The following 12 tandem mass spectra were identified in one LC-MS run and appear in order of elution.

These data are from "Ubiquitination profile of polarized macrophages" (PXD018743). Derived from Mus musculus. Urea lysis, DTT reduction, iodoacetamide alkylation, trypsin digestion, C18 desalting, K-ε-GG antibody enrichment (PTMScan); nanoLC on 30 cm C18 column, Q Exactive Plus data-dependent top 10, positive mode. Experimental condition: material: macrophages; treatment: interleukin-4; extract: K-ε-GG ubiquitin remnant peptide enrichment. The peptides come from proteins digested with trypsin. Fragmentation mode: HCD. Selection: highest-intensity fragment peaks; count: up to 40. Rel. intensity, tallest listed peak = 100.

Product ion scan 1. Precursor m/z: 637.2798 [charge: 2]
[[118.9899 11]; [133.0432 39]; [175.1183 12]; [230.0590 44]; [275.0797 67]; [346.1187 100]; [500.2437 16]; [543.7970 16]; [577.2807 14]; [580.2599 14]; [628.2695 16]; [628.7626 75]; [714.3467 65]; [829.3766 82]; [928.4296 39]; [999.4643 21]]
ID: C(+57.02)NAVDHC(+57.02)K(+114.04)R
Confidence: firm
Ion assignments: y1 175.12, y3 577.28, y4 714.35, y5 829.38, y6 928.43, y7 999.46, y7²⁺ 500.24, b2 275.08, b3 346.12, a1 133.04, parent-H2O²⁺ 628.27, parent-NH3²⁺ 628.76

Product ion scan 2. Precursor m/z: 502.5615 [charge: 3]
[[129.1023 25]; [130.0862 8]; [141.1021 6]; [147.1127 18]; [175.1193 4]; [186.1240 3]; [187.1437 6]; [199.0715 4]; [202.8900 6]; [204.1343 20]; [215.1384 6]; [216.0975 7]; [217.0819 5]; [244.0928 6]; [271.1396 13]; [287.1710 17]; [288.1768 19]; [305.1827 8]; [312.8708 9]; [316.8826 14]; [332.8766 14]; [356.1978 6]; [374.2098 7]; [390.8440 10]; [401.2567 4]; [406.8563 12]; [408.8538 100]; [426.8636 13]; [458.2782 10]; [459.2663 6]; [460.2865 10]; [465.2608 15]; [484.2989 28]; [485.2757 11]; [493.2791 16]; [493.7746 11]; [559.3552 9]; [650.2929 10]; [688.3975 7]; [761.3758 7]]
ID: NEGEGDSEEVK(+114.04)AK
Confidence: good
Ion assignments: y1 147.11, y3 460.29, y4 559.36, y5 688.40, b2 244.09, y1-H2O 129.10, y1-NH3 130.09, a2 216.10

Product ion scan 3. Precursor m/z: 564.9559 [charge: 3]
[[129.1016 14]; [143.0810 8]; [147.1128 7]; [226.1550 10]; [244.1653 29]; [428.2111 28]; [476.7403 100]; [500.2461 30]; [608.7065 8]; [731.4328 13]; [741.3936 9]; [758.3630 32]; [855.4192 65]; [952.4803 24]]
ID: AAVK(+114.04)QEPPGDSSPAPK
Confidence: good
Ion assignments: y1 147.11, y2 244.17, y8 758.36, y9 855.42, y9²⁺ 428.21, y10 952.48, y10²⁺ 476.74, b2 143.08, b6 741.39, y1-H2O 129.10, y2-H2O 226.16, K(+114.04)QE internal 500.25

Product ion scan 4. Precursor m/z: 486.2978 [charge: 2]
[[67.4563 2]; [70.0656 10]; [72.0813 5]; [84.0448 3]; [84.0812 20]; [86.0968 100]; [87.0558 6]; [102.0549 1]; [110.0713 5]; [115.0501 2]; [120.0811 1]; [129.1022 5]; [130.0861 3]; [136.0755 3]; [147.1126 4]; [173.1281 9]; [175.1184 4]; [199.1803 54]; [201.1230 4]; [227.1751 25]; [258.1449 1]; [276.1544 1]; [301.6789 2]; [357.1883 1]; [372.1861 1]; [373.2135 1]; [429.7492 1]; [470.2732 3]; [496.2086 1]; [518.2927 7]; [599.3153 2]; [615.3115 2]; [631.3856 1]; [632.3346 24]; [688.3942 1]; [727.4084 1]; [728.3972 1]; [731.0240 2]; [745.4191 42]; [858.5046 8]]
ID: LLINK(+114.04)EK
Confidence: firm
Ion assignments: y1 147.11, y2 276.15, y3 518.29, y4 632.33, y5 745.42, y5²⁺ 373.21, y6 858.50, b2 227.18, y1-H2O 129.10, y1-NH3 130.09, y2-H2O 258.14, y4-NH3 615.31, y5-H2O 727.41, y5-NH3 728.40, a2 199.18, NK(+114.04) internal 357.19, K(+114.04)E internal 372.19, INK(+114.04) internal 470.27, INK(+114.04)E internal 599.32, immonium E-H2O 84.04, immonium K-NH3 84.08, immonium L/I 86.10, immonium N 87.06, immonium E 102.05

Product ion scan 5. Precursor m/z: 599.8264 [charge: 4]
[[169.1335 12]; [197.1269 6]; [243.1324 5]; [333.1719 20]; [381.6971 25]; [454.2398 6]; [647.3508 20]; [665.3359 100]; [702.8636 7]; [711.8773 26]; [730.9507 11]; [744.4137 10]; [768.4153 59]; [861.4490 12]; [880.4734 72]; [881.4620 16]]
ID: ARPEPNPVIEGDLKPAK(+114.04)HGTR
Confidence: good
Ion assignments: y7 880.47, y11²⁺ 647.35, y12²⁺ 711.88, y13²⁺ 768.42, b4 454.24, b6 665.34, b6²⁺ 333.17, b7²⁺ 381.70, b8 861.45, y12-H2O²⁺ 702.86, PV-CO internal 169.13, PV internal 197.13, IE internal 243.13

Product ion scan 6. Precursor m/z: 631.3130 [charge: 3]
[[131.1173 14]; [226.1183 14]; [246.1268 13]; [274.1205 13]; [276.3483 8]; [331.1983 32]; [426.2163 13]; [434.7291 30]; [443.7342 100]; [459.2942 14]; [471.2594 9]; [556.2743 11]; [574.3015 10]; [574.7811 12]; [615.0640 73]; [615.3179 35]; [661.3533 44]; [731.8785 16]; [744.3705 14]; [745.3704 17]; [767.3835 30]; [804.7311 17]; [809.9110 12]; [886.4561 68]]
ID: LC(+57.02)EK(+114.04)VFDPQSDKPSK
Confidence: good
Ion assignments: y3 331.20, y4 459.29, y6 661.35, y8 886.46, y8²⁺ 443.73, y10²⁺ 574.78, y13²⁺ 809.91, b2 274.12, b5 744.37, y8-H2O²⁺ 434.73, y11-H2O²⁺ 615.32, a2 246.13, PQ internal 226.12, EK(+114.04)V internal 471.26, PQSDK internal 556.27

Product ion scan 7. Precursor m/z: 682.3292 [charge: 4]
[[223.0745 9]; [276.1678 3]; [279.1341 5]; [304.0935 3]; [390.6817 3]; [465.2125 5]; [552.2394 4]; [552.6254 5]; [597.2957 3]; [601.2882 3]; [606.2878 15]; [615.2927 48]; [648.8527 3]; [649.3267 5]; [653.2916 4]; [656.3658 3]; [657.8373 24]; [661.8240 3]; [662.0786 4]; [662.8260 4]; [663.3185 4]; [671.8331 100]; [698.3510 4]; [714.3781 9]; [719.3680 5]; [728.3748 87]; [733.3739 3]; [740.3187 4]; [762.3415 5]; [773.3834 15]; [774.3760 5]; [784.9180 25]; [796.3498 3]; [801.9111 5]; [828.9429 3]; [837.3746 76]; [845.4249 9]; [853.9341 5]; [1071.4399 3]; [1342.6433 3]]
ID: KTDLSSHSQTSGILLSSM(+15.99)PSTSK(+114.04)M(+15.99)G
Confidence: good
Ion assignments: y2 223.07, y3 465.21, y4 552.24, y5 653.29, y6 740.32, y7 837.37, y9 1071.44, b12²⁺ 615.29, b13 1342.64, b13²⁺ 671.83, b14²⁺ 728.37, b15²⁺ 784.92, b16³⁺ 552.63, y7-CH4SO 773.38, b12-H2O²⁺ 606.29, b13-H2O²⁺ 662.83, b13-NH3²⁺ 663.32, b14-H2O²⁺ 719.37, PSTSK(+114.04)M(+15.99) internal 762.34

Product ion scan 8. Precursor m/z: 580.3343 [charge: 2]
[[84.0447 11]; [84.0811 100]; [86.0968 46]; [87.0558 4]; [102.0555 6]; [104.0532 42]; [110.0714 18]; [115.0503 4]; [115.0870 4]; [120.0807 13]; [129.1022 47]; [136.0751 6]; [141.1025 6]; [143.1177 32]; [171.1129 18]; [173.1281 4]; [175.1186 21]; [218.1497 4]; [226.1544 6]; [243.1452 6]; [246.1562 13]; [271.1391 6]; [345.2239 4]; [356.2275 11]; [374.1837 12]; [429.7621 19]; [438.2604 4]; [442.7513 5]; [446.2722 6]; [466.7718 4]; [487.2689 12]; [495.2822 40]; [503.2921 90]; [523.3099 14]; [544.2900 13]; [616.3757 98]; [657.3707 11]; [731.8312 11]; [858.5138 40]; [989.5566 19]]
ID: GLMK(+114.04)LGTVAR
Confidence: firm
Ion assignments: y1 175.12, y2 246.16, y3 345.22, y4 446.27, y5 503.29, y6 616.38, y7 858.51, y7²⁺ 429.76, y8 989.56, y8²⁺ 495.28, b2 171.11, b4 544.29, b5 657.37, y5-H2O²⁺ 243.15, a2 143.12, K(+114.04)L internal 356.23, MK(+114.04) internal 374.18, LMK(+114.04) internal 487.27, immonium L/I 86.10, immonium M 104.05

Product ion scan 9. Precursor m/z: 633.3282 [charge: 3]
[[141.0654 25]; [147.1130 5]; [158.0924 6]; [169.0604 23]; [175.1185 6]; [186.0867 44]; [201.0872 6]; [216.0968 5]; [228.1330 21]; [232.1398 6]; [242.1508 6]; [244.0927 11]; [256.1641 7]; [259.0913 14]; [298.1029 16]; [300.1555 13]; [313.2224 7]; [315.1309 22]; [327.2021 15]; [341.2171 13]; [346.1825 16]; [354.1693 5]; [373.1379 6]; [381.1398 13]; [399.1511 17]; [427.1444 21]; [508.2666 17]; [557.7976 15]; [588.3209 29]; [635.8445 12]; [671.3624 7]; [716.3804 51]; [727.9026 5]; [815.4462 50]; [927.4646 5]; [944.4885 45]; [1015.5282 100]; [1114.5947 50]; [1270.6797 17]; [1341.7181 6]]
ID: ANEELAGVVAEVQK(+114.04)NGR
Confidence: firm
Ion assignments: y1 175.12, y2 232.14, y3 346.18, y4 588.32, y5 716.38, y6 815.45, y7 944.49, y8 1015.53, y8²⁺ 508.27, y9 1114.59, y9²⁺ 557.80, y11 1270.68, y11²⁺ 635.84, y12 1341.72, y12²⁺ 671.36, y13²⁺ 727.90, b2 186.09, b3 315.13, y7-NH3 927.46, b2-NH3 169.06, b3-NH3 298.10, b4-NH3 427.14, a2 158.09, AE internal 201.09, NE-CO internal 216.10, VQ internal 228.13, LAG internal 242.15, NE internal 244.09, GVV internal 256.16, EE internal 259.09, VAE internal 300.16, AGVV internal 327.20, LAGV internal 341.22

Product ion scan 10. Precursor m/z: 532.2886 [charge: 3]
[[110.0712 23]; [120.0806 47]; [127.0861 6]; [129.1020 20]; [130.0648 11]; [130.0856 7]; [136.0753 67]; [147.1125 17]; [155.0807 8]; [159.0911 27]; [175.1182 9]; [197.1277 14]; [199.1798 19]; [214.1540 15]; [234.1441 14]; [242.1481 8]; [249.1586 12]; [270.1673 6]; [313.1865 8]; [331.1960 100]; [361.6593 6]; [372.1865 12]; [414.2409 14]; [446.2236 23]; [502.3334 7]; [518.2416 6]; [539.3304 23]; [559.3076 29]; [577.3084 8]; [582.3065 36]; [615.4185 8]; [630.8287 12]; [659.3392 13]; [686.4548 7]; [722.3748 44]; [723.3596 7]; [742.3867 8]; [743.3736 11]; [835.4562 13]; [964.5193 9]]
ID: QLFK(+114.04)ELYIDPSK
Confidence: firm
Ion assignments: y1 147.11, y2 234.14, y3 331.20, y4 446.22, y5 559.31, y6 722.37, y7 835.46, b2 242.15, y1-H2O 129.10, y1-NH3 130.09, y3-H2O 313.19, b3-NH3 372.19, b5-H2O 742.39, b5-NH3 743.37, a2 214.15, immonium F 120.08, immonium Y 136.08

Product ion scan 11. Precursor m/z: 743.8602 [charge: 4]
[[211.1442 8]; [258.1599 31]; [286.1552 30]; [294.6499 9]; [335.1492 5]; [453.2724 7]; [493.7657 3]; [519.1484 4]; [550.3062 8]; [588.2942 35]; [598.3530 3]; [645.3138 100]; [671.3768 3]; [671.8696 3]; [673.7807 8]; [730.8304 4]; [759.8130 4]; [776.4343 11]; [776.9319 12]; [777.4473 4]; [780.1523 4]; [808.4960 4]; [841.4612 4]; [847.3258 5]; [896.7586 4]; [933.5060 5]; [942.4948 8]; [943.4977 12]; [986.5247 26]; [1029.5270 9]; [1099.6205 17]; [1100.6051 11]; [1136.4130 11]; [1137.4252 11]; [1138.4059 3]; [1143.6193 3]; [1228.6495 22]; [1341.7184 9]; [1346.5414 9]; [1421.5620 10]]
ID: VWC(+57.02)ENDKEASSDPLLELK(+114.04)VGPGVC(+57.02)R
Confidence: good
Ion assignments: y2 335.15, y5 588.29, y5²⁺ 294.65, y6 645.31, y8 986.52, y8²⁺ 493.77, y9 1099.62, y9²⁺ 550.31, y10 1228.65, y11 1341.72, y11²⁺ 671.38, y13²⁺ 776.43, b2 286.16, b12 1421.56, b13²⁺ 759.81, a2 258.16, PL internal 211.14, PLLE internal 453.27, C(+57.02)END internal 519.15, LELK(+114.04) internal 598.35, PLLELK(+114.04) internal 808.50, y13²⁺ iso1 776.93

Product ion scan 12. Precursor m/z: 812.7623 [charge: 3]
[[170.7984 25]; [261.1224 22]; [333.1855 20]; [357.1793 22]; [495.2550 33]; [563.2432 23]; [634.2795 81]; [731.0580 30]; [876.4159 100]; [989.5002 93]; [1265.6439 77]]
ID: YPVAIATAGDLVYLLK(+114.04)ADDSAR
Confidence: good
Ion assignments: y3 333.19, y5 563.24, y6 634.28, y7 876.42, y8 989.50, y8²⁺ 495.26, y10 1265.64, b2 261.12, AGDL internal 357.18